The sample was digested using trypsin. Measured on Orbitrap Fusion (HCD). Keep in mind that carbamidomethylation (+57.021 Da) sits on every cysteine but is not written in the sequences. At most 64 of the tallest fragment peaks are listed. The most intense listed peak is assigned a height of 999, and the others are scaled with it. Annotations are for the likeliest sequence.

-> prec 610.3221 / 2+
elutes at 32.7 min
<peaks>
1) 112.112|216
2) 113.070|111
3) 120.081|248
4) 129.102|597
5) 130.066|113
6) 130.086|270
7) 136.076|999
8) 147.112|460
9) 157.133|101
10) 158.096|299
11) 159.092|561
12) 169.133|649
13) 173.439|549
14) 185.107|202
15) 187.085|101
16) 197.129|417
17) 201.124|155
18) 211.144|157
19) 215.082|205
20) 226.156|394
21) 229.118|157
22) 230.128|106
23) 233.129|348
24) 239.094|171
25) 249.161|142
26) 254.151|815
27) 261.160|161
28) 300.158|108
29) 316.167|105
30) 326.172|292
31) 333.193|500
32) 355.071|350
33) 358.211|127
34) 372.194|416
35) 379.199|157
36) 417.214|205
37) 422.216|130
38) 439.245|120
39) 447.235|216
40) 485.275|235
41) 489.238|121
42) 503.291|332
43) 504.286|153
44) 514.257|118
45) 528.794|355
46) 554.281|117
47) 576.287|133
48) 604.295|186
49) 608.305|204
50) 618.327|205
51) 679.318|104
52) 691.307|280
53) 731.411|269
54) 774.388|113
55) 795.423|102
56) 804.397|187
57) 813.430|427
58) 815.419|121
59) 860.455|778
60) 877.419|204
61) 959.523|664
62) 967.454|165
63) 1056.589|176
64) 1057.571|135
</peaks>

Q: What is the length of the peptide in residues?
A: It contains 10 residues.

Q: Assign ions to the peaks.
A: 147.11 = y1 | 333.19 = y2 | 503.29 = y4 | 618.33 = y5 | 731.41 = y6 | 860.46 = y7 | 959.52 = y8 | 1056.59 = y9 | 528.79 = y9^2 | 489.24 = b4 | 129.10 = y1-H2O | 130.09 = y1-NH3 | 316.17 = y2-NH3 | 422.22 = y7-NH3^2 | 233.13 = a2 | 326.17 = internal PVE | 554.28 = internal PVEID | 136.08 = Y immonium | 159.09 = W immonium

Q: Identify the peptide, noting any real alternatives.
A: YPVEIDGLWK
Confidence: 99%